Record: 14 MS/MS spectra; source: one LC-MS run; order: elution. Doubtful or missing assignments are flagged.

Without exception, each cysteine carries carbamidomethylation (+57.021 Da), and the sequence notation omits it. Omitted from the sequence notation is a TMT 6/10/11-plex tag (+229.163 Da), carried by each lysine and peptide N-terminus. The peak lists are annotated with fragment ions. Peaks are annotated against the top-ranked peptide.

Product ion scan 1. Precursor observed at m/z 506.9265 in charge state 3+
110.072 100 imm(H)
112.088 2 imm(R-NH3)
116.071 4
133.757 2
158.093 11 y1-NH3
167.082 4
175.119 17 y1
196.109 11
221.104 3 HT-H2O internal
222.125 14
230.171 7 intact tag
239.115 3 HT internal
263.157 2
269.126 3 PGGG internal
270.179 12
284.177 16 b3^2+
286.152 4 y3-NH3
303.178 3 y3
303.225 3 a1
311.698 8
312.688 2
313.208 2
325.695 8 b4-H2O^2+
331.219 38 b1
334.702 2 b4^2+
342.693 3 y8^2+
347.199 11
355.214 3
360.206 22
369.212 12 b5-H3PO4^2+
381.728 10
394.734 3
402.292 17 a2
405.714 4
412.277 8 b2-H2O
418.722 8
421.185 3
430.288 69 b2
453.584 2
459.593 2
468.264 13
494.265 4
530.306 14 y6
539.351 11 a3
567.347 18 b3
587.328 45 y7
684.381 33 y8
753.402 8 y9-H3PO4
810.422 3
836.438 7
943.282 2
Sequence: TVHTS(+79.97)PGGGLGAR (85%); or TVHT(+79.97)SPGGGLGAR (10%)
The fragments leave the site open.
Bonds covered: 9 of 12
Protein match: Phospholipid phosphatase-related protein type 4 (Plppr4, Q7TME0)

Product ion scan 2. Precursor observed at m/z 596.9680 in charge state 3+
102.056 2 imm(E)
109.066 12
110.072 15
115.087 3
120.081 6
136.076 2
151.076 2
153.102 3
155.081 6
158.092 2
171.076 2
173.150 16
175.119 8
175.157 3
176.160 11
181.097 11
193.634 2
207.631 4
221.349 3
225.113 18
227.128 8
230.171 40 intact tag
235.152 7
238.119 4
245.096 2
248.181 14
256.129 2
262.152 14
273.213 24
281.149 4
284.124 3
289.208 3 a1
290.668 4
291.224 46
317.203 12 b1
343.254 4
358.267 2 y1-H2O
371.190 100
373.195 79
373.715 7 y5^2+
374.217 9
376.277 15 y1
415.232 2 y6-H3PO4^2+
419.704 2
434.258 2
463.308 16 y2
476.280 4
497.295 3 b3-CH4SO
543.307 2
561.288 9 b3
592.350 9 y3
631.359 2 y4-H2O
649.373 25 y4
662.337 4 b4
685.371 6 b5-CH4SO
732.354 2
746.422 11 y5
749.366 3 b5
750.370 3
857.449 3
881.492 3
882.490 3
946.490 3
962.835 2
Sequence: SPM(+15.99)TSLT(+79.97)PGESK (98%)
Bonds covered: 9 of 11
Protein match: Synaptotagmin-11 (Syt11, Q9R0N3)

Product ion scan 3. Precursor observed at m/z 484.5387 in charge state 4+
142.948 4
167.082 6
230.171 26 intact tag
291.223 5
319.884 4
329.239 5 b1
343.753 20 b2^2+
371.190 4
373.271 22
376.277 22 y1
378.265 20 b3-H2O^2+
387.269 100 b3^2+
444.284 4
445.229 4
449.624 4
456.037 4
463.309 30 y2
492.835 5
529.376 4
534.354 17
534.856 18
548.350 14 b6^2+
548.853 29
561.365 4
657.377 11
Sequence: VKSPPQIS(+79.97)PSK (90%)
Bonds covered: 6 of 10
Protein match: BCAS3 microtubule associated cell migration factor (Bcas3, Q8CCN5)

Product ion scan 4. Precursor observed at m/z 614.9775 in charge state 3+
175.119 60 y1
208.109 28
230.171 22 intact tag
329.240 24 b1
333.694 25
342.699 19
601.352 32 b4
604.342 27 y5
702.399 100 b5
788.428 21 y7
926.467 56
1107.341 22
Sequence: VNGTTVSS(+79.97)PSTSLQR (65%); or VNGTTVS(+79.97)SPSTSLQR (25%)
The fragments leave the site open.
Protein match: Dystrophin (Dmd, P11531)

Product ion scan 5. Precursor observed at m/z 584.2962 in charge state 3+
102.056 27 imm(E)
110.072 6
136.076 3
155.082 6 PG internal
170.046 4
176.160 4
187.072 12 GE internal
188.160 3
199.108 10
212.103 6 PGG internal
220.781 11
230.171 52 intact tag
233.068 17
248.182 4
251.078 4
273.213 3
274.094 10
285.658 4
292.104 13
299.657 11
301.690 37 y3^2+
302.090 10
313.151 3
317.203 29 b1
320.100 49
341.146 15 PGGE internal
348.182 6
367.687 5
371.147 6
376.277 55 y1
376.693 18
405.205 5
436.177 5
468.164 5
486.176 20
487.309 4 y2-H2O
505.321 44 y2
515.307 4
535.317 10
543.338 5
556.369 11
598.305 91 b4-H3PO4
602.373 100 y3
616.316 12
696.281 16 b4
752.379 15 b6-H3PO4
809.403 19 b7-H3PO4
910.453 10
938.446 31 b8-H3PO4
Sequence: SPS(+79.97)DPGGELPEK (95%)
Bonds covered: 5 of 11
Protein match: Calmodulin-regulated spectrin-associated protein 1 (Camsap1, A2AHC3)

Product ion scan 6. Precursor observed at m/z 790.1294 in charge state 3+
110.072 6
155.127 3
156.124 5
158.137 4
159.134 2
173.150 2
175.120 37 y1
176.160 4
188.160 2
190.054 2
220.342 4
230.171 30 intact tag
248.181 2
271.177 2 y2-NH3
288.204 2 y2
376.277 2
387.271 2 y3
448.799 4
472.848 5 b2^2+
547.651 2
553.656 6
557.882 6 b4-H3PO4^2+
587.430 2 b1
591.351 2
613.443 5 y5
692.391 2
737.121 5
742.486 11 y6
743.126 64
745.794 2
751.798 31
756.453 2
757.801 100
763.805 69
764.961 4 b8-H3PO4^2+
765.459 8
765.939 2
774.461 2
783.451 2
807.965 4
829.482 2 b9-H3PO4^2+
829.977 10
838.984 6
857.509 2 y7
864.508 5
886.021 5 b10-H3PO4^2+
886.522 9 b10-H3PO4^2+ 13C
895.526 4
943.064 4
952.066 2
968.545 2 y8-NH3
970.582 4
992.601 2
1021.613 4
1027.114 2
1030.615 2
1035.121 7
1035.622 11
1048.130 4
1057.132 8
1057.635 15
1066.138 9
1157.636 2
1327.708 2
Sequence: KKTS(+79.97)GNQDEILVIR (70%); or KKT(+79.97)SGNQDEILVIR (25%)
The fragments leave the site open.
Protein match: Dynamin-1 (Dnm1, P39053)

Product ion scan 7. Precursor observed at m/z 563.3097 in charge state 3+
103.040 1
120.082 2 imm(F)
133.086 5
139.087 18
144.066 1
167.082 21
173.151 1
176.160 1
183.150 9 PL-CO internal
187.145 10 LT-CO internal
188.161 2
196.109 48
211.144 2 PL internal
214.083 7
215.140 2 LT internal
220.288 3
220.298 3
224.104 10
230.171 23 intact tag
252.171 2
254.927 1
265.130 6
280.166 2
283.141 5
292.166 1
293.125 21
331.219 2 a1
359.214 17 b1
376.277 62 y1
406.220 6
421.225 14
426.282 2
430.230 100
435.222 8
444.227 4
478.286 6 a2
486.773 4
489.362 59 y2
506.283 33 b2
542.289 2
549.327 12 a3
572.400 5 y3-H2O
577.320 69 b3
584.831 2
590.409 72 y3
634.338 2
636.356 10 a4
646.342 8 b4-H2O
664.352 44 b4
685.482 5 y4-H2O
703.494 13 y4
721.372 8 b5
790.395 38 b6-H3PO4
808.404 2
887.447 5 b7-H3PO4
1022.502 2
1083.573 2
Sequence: EFASGS(+79.97)PLTLK (99%)
Bonds covered: 9 of 10
Protein match: Protein unc-79 homolog (Unc79, Q0KK59)

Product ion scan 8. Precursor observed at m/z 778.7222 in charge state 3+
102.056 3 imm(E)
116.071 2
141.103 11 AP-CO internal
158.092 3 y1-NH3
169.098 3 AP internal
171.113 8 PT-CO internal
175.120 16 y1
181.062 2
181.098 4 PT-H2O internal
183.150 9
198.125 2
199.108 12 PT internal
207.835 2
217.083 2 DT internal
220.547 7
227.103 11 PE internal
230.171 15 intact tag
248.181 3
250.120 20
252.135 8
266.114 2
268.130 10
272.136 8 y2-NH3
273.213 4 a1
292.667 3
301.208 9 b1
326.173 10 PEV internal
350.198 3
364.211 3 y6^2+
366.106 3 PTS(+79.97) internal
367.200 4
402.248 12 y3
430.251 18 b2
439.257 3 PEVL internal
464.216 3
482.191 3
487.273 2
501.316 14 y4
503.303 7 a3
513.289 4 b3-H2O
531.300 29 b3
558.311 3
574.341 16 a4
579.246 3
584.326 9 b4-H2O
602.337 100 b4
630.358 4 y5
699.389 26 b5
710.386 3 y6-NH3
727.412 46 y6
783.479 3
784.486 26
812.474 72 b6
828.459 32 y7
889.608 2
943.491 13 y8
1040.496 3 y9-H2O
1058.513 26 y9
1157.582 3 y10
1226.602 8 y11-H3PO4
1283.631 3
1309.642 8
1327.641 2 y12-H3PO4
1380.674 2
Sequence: AETAPLPTS(+79.97)VDDTPEVLNR (85%); or AETAPLPT(+79.97)SVDDTPEVLNR (10%)
The fragments leave the site open.
Bonds covered: 15 of 18
Protein match: Phosphatidate cytidylyltransferase 2 (Cds2, Q99L43)

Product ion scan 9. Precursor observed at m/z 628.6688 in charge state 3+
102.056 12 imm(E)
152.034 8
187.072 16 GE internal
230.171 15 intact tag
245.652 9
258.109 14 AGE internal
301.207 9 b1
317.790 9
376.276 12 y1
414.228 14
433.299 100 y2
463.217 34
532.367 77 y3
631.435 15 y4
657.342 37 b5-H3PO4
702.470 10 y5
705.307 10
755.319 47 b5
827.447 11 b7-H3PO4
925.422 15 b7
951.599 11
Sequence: AAS(+79.97)TDLGAGEAVVGK (70%); or AAST(+79.97)DLGAGEAVVGK (25%)
The fragments leave the site open.
Protein match: R3H domain containing 1 (R3hdm1, E9Q9Q2)

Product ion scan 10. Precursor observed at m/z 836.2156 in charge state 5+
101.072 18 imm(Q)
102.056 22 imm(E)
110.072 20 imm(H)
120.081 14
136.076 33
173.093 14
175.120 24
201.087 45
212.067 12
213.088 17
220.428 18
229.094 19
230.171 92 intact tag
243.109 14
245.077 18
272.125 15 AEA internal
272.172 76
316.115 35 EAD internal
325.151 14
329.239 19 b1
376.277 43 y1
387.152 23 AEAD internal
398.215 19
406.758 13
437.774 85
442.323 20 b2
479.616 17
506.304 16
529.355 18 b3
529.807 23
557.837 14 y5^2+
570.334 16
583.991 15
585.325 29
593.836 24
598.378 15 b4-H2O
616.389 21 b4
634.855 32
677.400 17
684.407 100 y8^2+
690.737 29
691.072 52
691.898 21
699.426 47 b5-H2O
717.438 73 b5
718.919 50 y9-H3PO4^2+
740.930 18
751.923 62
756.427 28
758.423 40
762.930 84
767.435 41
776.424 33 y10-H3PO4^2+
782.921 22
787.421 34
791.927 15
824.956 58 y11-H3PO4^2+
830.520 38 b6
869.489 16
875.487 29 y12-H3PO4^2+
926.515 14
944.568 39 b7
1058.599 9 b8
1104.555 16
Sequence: VLSSTINNQVAEADEAAEEETPDS(+79.97)PGVEKHDK (99%)
Bonds covered: 11 of 31
Protein match: Rho GTPase-activating protein 12 (Arhgap12, Q8C0D4)

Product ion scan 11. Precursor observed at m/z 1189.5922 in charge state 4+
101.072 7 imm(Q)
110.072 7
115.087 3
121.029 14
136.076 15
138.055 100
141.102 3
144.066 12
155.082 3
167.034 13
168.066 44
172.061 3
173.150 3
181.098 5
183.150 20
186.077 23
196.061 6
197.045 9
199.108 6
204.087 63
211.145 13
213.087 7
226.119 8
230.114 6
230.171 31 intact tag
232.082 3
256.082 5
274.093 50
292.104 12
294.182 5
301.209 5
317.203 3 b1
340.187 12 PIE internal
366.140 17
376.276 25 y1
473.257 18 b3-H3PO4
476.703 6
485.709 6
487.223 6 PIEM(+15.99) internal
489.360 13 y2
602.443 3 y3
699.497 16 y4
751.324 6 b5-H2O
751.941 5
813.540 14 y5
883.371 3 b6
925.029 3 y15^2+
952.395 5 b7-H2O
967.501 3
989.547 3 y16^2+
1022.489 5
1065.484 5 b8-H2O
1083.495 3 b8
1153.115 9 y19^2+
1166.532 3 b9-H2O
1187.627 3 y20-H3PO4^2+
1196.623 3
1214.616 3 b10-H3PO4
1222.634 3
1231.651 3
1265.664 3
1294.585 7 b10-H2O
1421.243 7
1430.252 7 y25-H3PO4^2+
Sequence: SSS(+79.97)PTNSLTQPIEM(+15.99)PTLSSS(+79.97)PTEERPTVGPGQQDNPLLK (35%); or SSS(+79.97)PTNS(+79.97)LTQPIEM(+15.99)PTLSSSPTEERPTVGPGQQDNPLLK (15%); or SS(+79.97)SPTNSLTQPIEM(+15.99)PTLSSS(+79.97)PTEERPTVGPGQQDNPLLK (10%)
The fragments leave the site open.

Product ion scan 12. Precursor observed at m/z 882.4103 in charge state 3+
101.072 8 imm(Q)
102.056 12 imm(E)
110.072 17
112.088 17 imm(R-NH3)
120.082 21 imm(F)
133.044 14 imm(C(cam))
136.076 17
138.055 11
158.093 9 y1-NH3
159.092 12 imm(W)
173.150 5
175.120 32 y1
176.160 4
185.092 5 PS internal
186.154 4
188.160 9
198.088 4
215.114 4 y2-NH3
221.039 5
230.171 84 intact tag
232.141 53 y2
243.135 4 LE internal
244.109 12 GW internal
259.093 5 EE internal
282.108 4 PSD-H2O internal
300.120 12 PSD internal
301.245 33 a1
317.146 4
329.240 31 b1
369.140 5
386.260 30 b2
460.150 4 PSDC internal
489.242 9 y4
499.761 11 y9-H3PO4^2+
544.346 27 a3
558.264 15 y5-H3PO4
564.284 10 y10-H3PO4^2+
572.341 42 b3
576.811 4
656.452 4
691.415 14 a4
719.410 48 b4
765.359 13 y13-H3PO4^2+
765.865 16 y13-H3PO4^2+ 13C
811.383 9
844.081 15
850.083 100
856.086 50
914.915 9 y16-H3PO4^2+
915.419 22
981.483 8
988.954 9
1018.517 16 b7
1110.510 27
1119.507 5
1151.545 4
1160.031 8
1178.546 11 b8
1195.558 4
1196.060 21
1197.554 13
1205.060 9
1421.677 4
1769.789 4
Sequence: VGWFPSDCLEEVANRS(+79.97)QEGR (99%)
Bonds covered: 9 of 19
Protein match: SH3 and multiple ankyrin repeat domains protein 1 (Shank1, D3YZU1)

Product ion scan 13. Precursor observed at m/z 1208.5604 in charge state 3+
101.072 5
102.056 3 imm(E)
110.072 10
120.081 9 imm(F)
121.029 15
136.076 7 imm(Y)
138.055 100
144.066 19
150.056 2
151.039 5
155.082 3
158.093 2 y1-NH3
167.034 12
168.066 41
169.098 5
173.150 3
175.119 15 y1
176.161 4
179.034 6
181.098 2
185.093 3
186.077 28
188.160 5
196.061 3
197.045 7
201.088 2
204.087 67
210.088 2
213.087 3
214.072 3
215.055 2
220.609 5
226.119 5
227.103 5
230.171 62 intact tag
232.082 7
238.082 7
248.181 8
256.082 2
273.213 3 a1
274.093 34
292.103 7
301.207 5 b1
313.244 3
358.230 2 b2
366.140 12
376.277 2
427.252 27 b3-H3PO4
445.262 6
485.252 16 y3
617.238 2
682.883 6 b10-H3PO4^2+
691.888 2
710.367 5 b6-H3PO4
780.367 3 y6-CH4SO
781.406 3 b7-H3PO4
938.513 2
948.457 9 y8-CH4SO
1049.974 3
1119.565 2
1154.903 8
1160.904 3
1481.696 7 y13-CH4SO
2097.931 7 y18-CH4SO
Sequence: AGS(+79.97)PGEAPEKPPFCDFSEGLPAPM(+15.99)DFYR (75%); or AGSPGEAPEKPPFCDFS(+79.97)EGLPAPM(+15.99)DFYR (10%)
The fragments leave the site open.
Protein match: Pleckstrin homology domain-containing family M member 2 (Plekhm2, Q80TQ5)

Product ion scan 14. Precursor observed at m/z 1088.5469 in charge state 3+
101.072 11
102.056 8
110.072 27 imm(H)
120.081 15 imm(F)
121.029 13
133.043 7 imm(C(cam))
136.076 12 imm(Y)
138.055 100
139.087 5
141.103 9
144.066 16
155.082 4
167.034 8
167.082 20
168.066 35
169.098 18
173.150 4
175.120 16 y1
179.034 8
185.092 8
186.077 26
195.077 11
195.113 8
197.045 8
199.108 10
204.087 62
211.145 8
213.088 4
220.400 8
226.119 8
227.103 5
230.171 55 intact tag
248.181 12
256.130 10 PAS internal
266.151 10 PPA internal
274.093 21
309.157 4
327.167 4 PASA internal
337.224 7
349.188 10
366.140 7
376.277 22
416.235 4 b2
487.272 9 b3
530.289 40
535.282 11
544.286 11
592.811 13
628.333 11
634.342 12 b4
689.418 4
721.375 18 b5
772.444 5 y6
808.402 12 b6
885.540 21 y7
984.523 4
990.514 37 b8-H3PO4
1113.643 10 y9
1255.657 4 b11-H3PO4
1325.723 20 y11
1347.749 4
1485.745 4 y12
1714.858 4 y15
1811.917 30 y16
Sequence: DAAFSSLS(+79.97)PPAVPASACPDLDLHYLALR (95%)
Bonds covered: 13 of 27
Protein match: TANK-binding kinase 1-binding protein 1 (Tbkbp1, A2A9T0)

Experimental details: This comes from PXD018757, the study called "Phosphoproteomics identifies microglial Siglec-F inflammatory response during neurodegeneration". Organism: Mus musculus. Sample details: method: TMT labelled, phosphopeptide enrichment, LC-MS/MS. Digestion protease: trypsin. Fragmentation = HCD.